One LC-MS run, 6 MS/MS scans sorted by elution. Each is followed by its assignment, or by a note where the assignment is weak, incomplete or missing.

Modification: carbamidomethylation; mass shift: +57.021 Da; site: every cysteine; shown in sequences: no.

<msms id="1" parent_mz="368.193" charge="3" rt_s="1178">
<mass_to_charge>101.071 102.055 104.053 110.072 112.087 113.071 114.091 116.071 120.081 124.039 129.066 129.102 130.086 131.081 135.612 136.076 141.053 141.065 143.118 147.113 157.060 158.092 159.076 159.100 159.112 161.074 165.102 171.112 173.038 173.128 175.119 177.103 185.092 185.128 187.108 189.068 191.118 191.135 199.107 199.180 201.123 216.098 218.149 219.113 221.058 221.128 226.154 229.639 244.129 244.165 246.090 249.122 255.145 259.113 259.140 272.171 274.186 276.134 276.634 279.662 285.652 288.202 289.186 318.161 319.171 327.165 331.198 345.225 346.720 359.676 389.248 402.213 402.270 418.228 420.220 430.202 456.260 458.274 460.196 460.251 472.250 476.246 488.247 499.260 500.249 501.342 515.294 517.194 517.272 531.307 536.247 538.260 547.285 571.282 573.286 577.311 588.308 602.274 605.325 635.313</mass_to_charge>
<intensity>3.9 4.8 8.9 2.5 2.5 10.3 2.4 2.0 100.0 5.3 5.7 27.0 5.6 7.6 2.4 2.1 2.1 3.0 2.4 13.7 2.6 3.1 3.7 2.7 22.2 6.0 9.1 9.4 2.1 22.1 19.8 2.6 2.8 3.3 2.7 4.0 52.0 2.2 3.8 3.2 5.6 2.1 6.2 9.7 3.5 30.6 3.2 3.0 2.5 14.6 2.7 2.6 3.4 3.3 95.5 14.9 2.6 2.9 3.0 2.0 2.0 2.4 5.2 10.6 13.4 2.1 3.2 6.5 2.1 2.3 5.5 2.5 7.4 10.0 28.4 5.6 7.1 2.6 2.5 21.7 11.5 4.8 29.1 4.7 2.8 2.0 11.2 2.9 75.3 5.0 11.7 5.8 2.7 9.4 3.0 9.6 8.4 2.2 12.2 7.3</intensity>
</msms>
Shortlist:
#1 ERVNSGSTPR (low, 40%)
Fragment assignments: 102.06 is a1 | 112.09 is imm. R-NH3 | 158.09 is y1-NH3 | 175.12 is y1 | 255.15 is y2-NH3 | 259.14 is y5²⁺ | 272.17 is y2 | 359.68 is y7²⁺ | 460.25 is y4 | 499.26 is b4 | 500.25 is y5-NH3 | 517.27 is y5

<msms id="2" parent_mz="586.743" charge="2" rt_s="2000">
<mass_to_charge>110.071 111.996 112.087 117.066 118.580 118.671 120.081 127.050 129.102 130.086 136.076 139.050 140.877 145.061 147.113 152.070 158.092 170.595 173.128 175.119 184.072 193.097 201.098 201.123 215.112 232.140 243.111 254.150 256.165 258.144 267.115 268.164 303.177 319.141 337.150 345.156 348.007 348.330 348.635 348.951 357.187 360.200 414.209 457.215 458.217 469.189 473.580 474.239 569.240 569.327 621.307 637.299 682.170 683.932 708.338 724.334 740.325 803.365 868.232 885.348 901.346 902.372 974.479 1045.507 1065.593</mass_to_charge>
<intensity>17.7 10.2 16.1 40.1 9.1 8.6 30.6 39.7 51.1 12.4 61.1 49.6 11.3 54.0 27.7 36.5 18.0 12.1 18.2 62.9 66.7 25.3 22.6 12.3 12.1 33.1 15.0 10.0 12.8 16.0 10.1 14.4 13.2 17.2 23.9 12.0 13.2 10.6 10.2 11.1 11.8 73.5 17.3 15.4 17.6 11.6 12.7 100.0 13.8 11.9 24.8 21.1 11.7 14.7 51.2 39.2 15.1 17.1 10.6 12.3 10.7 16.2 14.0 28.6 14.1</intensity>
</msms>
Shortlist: no reliable match

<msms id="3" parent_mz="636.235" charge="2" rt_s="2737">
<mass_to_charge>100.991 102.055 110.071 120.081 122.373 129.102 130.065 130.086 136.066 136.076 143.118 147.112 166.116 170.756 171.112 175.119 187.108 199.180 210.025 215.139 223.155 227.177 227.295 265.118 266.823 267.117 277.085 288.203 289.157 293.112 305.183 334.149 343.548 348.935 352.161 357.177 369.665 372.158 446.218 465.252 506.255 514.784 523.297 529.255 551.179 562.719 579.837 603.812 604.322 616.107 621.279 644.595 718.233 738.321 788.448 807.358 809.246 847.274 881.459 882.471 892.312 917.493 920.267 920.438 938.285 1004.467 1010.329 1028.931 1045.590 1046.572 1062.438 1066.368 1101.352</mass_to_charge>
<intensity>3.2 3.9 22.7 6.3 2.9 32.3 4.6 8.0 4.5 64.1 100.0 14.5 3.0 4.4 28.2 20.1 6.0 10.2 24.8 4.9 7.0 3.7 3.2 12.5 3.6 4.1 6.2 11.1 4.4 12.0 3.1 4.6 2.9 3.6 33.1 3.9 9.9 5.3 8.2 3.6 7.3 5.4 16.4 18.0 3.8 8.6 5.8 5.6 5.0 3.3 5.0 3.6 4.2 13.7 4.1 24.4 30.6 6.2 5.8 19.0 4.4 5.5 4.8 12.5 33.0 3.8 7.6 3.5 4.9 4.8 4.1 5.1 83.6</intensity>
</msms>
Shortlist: no confident match

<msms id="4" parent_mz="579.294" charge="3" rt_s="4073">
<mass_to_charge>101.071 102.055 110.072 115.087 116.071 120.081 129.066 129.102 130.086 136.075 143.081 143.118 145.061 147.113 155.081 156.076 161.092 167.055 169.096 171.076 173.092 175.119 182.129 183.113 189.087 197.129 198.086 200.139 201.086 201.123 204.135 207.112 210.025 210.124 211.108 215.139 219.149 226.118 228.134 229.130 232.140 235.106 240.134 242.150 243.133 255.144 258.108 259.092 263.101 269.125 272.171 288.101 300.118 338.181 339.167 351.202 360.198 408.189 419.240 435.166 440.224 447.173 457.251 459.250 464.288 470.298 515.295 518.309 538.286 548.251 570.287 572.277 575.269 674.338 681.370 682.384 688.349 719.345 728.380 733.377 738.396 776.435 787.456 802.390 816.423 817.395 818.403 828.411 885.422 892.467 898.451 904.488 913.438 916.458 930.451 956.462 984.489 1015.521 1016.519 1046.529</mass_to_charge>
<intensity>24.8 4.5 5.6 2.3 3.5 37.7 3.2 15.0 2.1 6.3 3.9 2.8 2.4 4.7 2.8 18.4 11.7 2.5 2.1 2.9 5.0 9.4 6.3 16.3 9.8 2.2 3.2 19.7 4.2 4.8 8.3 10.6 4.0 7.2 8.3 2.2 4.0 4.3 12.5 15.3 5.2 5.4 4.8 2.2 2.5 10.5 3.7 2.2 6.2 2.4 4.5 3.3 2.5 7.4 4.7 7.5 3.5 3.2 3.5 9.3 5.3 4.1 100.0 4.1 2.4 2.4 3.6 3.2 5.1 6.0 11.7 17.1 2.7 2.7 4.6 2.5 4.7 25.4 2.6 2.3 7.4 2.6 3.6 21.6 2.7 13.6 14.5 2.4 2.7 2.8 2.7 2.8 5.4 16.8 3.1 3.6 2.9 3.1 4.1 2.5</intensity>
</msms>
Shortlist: no reliable match
Some peaks fit a peptide that may have been co-isolated: TSEEKIEVVFDPQGR (3+, m/z 578.63): 175.12 is y1 | 189.09 is b2 | 232.14 is y2 | 360.20 is y3 | 447.17 is b4 | 457.25 is y4 | 572.28 is y5 | 575.27 is b5 | 688.35 is b6 | 719.35 is y6 | 817.40 is b7 | 916.46 is b8 | 1046.53 is y9

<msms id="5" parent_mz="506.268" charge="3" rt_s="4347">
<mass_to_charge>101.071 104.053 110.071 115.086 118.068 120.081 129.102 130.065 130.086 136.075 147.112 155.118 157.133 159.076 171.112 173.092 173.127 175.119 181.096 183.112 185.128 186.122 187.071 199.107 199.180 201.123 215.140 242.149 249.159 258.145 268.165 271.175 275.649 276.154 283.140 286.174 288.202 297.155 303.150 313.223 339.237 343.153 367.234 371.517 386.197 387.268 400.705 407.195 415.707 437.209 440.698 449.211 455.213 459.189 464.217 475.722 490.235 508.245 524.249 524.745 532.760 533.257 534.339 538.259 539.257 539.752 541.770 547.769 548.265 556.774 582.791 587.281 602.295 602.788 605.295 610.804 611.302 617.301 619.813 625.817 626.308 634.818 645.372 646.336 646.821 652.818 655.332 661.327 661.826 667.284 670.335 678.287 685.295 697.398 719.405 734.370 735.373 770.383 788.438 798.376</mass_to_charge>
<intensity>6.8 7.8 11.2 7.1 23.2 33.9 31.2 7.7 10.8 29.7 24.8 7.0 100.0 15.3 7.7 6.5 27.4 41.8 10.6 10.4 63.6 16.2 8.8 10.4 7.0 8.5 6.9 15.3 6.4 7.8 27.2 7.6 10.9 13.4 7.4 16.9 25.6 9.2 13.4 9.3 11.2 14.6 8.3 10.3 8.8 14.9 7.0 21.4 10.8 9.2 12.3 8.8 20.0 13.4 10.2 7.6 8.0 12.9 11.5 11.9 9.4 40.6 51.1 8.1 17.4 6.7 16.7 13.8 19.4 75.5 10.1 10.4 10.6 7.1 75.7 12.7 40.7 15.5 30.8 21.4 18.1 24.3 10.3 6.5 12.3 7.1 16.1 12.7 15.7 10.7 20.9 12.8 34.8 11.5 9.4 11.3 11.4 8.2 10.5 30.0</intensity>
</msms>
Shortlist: no peptide assigned

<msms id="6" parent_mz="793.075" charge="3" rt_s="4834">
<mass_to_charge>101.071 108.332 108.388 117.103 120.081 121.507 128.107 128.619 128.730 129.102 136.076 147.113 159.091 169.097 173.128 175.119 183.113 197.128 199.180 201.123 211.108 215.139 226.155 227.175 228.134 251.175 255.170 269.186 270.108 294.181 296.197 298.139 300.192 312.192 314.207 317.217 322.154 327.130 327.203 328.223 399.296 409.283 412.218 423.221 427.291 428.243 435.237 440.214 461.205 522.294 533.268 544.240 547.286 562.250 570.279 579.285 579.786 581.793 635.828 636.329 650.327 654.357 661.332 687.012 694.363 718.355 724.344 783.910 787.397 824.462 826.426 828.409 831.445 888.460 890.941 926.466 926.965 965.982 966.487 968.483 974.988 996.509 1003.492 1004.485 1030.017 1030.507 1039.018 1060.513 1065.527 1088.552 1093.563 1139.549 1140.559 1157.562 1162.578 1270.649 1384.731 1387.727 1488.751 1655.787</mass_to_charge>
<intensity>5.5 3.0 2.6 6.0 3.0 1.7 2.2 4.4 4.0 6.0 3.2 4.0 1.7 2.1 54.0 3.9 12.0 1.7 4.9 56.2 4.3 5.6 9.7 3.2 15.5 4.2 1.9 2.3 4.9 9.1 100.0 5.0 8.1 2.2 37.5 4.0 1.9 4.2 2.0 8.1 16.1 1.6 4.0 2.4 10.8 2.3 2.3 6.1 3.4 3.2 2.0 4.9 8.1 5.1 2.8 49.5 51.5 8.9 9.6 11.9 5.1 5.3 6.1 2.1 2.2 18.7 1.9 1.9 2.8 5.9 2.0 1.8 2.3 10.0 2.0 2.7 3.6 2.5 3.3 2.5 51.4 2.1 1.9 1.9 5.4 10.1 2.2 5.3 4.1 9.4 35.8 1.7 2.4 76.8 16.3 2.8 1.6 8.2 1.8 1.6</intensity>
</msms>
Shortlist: unassigned
Some peaks fit a peptide that may have been co-isolated: VTLLPGDGIGPEIM[Oxidation]R (2+, m/z 792.43): 175.12 is y1 | 201.12 is b2 | 314.21 is b3 | 322.15 is y2 | 427.29 is b4 | 435.24 is y3 | 661.33 is y5 | 718.36 is y6 | 831.45 is y7 | 888.46 is y8 | 1003.49 is y9 | 1060.51 is y10 | 1157.56 is y11 | 1270.65 is y12

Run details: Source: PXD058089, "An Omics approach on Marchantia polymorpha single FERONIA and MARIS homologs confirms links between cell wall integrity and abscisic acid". The sample analysed here came from Marchantia polymorpha. Sample conditions: run type: fraction series; material: thallus with rhizoids; pooled conditions: Tak-1, Tak-2, Mpfer-1, Mpmri-1; extract: strong cation exchange fractionation; fraction: SCX fraction 7. Protein digestion was performed with trypsin. Instrument: Q Exactive Plus, HCD.